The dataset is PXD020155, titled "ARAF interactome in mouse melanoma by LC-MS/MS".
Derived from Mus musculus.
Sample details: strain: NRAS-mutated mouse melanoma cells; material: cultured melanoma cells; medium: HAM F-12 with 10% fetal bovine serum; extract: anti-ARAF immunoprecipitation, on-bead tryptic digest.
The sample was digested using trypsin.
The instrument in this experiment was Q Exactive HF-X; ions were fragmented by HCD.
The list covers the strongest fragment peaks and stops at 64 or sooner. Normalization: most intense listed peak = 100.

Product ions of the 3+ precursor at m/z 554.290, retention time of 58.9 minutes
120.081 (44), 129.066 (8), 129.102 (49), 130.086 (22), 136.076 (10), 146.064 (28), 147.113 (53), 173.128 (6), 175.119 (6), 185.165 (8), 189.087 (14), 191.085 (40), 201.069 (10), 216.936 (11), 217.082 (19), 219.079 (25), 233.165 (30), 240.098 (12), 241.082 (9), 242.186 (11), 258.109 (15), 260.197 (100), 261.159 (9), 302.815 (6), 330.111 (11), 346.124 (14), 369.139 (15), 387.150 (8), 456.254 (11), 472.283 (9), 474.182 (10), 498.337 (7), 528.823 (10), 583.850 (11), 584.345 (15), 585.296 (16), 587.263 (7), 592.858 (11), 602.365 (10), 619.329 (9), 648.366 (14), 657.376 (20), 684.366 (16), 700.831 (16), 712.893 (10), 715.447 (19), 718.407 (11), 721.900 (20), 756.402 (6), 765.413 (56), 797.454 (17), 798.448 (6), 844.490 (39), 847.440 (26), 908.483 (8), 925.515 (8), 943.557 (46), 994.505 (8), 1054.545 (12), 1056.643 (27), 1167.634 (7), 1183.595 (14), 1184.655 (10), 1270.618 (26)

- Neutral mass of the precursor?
  The neutral mass is 1659.848 Da, from (m/z − 1.00728) × 3.

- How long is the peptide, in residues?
  The peptide is 14 residues long.

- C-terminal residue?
  The residue is lysine (K).

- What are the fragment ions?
  129.102 is y1-H2O; 130.086 is y1-NH3; 147.113 is y1; 189.087 is int SE-CO; 191.085 is a2; 201.069 is b2-H2O; 217.082 is int SE; 219.079 is b2; 240.098 is int EQ-H2O; 242.186 is y2-H2O; 258.109 is int EQ; 260.197 is y2; 330.111 is b3-H2O; 346.124 is int SEE; 369.139 is int EEQ-H2O; 387.150 is int EEQ; 456.254 is int LRAD; 472.283 is y8^2+; 474.182 is int SEEQ; 528.823 is y9^2+; 583.850 is y10-H2O^2+; 592.858 is y10^2+; 602.365 is y5; 648.366 is y11-H2O^2+; 657.376 is y11^2+; 712.893 is y12-H2O^2+; 715.447 is y6; 721.900 is y12^2+; 756.402 is y13-H2O^2+; 765.413 is y13^2+; 844.490 is y7; 943.557 is y8; 1056.643 is y9

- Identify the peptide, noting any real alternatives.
  MSEEQLVELRADIK 99%